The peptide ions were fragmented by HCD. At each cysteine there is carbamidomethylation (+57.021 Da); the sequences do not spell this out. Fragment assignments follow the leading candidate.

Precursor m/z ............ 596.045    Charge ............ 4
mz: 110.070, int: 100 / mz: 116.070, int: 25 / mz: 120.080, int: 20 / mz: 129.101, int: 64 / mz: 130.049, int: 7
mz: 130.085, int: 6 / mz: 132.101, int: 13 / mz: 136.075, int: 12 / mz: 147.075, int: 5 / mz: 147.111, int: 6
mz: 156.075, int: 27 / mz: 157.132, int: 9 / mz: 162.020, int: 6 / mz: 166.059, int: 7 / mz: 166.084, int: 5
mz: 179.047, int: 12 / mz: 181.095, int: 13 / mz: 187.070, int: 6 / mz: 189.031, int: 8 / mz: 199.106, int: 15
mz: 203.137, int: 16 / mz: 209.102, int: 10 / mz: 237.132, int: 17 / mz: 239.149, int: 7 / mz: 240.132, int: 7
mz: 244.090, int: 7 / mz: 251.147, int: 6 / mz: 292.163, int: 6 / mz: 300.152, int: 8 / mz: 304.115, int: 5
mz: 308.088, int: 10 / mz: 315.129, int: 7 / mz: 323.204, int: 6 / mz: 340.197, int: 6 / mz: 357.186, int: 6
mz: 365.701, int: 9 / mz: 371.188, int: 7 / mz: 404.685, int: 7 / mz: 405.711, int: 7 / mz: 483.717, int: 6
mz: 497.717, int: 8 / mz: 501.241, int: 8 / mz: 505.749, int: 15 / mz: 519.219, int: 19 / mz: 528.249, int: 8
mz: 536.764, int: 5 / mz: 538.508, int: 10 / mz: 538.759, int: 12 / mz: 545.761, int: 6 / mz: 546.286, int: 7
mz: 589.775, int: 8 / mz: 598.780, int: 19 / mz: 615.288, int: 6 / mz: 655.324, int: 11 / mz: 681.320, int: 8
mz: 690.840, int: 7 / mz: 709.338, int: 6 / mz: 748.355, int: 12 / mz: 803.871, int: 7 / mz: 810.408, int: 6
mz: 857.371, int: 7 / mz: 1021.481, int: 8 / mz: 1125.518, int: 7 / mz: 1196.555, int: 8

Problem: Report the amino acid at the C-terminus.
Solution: Leucine or isoleucine, written L/I.

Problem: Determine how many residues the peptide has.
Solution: Number of residues: 21.

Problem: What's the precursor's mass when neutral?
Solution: Take the m/z, subtract 1.00728, multiply what remains by 4, and you get 2380.151 Da.

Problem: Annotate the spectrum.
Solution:
132.101: y1 +L
203.137: y2 +A
340.197: y3 +H
810.408: y7
405.711: y7++
505.749: y9++ +AE
1125.518: y10 +D
1196.555: y11 +A
598.780: y11++
655.324: y12++ +I
690.840: y13++ +A
748.355: y14++ +D
501.241: b8++
536.764: b9++ +A
1021.481: b18++
681.320: b18+++
589.775: y11-H2O++
803.871: y15-NH3++
239.149: b2-H2O
240.132: b2-NH3
120.080: b2-H2O++
371.188: b6-NH3++
528.249: b9-NH3++
187.070: int(DA)
209.102: int(HA)
244.090: int(QD)
300.152: int(DAI)
315.129: int(QDA)
110.070: imm(H)

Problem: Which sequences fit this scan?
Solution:
#1 KQCKNVQDAIADAEQRGEHAL [confident]

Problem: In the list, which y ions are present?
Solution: y1, y2, y3, y7, y9, y10, y11, y12, y13 and y14.

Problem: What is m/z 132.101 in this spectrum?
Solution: m/z 132.101 is assigned as y1, that is, the last residue (L), charge 1+.